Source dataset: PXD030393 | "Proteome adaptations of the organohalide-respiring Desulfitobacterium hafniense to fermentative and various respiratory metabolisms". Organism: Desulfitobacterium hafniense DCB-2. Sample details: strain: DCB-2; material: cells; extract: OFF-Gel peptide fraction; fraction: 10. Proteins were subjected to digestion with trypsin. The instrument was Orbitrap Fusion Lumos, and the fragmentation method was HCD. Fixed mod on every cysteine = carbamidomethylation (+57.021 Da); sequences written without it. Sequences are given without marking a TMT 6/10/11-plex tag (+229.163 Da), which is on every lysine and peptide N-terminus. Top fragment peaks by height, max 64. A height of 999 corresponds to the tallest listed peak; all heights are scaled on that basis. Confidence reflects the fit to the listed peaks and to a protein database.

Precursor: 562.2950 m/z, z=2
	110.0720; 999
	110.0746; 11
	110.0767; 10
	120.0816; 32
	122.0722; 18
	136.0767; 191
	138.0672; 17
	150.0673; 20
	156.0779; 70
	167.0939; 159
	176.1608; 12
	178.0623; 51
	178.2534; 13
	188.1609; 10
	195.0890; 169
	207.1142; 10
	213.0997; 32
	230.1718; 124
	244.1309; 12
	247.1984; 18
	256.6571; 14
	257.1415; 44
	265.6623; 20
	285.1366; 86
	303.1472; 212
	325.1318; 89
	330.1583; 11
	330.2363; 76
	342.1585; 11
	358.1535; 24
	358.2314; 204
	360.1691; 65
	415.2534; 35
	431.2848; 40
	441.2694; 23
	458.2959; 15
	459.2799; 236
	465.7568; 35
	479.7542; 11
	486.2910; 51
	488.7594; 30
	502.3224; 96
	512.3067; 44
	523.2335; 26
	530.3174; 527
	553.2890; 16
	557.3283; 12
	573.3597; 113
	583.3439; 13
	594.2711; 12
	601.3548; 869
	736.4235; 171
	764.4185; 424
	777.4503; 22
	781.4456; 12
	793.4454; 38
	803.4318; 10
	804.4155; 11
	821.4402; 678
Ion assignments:
303.1472  y2 +HF
360.1691  y3 +G
523.2335  y4 +Y
594.2711  y5 +A
358.2314  b1 +Q
459.2799  b2 +T
530.3174  b3 +A
601.3548  b4 +A
764.4185  b5 +Y
821.4402  b6 +G
479.7542  b7++ +H
285.1366  y2-H2O
342.1585  y3-H2O
441.2694  b2-H2O
512.3067  b3-H2O
583.3439  b4-H2O
803.4318  b6-H2O
804.4155  b6-NH3
330.2363  a1
431.2848  a2
502.3224  a3
573.3597  a4
736.4235  a5
793.4454  a6
553.2890  parent-H2O++
167.0939  internal GH-CO
195.0890  internal GH
244.1309  internal TAA
358.1535  internal YGH
110.0720  H immonium
120.0816  F immonium
136.0767  Y immonium
230.1718  tag ion
Top candidate: QTAAYGHF
Confidence in the match: 99%
Chemical formula: C49[13C]4H75N12[15N]O14 | Precursor mass error: +8.3 ppm | Intensity explained: 89% | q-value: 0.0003 | Protein match: S-adenosylmethionine synthase (metK, B8FSB9) | Protein positions: 365-372 | Protein's organism: Desulfitobacterium hafniense | Peptide ends: one end was not made by the enzyme | Residues whose order the peaks leave open: none